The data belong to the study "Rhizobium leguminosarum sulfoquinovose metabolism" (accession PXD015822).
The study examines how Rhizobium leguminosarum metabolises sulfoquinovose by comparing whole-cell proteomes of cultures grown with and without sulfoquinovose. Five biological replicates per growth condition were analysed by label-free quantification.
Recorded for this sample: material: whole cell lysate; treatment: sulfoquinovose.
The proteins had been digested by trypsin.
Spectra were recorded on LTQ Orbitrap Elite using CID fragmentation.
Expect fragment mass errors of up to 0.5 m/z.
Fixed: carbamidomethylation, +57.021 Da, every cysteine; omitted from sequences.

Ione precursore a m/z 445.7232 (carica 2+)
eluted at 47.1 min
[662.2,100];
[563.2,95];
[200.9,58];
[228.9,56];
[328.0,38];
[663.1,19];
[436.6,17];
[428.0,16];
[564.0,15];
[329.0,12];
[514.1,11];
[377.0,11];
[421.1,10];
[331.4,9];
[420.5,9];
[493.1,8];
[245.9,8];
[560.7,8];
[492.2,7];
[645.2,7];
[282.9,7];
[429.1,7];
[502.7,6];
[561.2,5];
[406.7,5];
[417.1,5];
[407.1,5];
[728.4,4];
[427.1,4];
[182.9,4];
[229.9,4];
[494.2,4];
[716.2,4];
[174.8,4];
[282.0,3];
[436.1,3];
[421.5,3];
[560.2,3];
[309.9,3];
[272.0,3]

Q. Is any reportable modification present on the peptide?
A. Nope.

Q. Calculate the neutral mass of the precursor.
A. A neutral mass of 889.432 Da follows from (m/z − 1.00728) × 2.

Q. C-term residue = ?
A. Residue: arginine (R).

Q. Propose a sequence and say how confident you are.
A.
1. DLVDAMAR - fairly confident

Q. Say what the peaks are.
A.
* 662.2 = y6+
* 563.2 = y5+
* 200.9 = a2+
* 228.9 = b2+
* 328.0 = b3+
* 663.1 = y6+ isotope
* 436.6 = p-H2O++
* 564.0 = y5+ isotope
* 514.1 = b5+
* 377.0 = y3+
* 331.4 = y6++
* 245.9 = y2+
* 716.2 = b7+
* 174.8 = y1+
* 282.0 = y5++
* 309.9 = b3-H2O+

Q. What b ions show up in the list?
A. b2, b3, b5 and b7.

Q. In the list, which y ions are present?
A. y1, y2, y3, y5 and y6.

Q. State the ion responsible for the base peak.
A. m/z 662.2: y6+, the last 6 residues (VDAMAR), charge 1+.

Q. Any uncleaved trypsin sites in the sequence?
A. None.